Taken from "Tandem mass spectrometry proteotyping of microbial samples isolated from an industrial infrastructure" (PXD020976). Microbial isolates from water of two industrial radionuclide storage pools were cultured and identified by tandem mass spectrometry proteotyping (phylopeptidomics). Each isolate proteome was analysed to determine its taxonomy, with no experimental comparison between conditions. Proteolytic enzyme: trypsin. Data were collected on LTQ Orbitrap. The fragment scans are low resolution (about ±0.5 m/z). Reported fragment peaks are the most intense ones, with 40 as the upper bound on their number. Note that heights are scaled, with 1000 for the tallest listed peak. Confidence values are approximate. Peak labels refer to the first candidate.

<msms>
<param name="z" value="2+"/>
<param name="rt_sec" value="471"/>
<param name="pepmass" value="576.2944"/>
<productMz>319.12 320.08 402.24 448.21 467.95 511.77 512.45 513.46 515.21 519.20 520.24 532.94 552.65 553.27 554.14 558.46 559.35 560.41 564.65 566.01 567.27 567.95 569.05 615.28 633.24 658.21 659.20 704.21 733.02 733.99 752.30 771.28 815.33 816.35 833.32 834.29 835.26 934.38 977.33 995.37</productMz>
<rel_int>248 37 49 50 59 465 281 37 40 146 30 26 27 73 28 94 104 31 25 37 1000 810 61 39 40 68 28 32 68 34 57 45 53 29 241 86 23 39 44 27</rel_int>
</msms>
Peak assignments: y3 +SGR (319.12), y4 +E (448.21), y5 +A (519.20), y9++ (511.77), b5 (633.24), b6 +A (704.21), b7 +E (833.32), b9 +SG (977.33), y6-NH3 (658.21), y7-NH3 (771.28), y8-NH3 (934.38), b5-H2O (615.28), b7-H2O (815.33), p-H2O++ (567.27), y5 iso1 (520.24), y6-NH3 iso1 (659.20), b7 iso1 (834.29)
Suggested sequence: EAYLRAESGR (99%)
Molecular formula: C48H78N16O17; Intensity explained: 56%; Cleavages seen: 5 of 9; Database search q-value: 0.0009; Measured neutral mass: 1150.574 Da